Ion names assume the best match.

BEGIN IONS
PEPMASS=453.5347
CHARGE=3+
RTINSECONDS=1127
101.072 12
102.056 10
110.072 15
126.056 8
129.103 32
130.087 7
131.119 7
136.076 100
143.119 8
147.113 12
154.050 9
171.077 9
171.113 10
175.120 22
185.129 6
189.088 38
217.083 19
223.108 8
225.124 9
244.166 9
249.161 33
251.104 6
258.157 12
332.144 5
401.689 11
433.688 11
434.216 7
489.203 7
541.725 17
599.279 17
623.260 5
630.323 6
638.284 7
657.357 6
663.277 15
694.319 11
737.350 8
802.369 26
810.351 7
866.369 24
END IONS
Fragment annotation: 175.120 y1 +R | 694.319 y5 | 866.369 y7 +GD | 433.688 y7^2 | 541.725 y9^2 +SE | 623.260 y10^2 +Y | 630.323 y5-CH4SO | 802.369 y7-CH4SO | 401.689 y7-CH4SO^2 | 489.203 y8-H2O^2 | 249.161 a2 | 102.056 Imm-E | 136.076 Imm-Y
Putative peptide: IYSEGDDEM[Oxidation]KR
P(correct): 99%
Modifications: oxidation on M9
Formula: C55H87N15O23S
Calculated monoisotopic mass: 1357.5820 Da
Precursor error: +0.2 ppm
Intensity explained: 48%
Backbone bonds with an ion: 5 of 10
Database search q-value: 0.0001
Observed mass: 1357.582 Da
Order not shown by the fragments: S3-E4, G5-D6, D7-K10

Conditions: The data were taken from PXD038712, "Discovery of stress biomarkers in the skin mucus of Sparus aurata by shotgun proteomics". Biological source: Sparus aurata. Sample conditions: material: skin mucus; treatment: hypoxia. Proteolysis was carried out with trypsin. The peptides were measured on Q Exactive.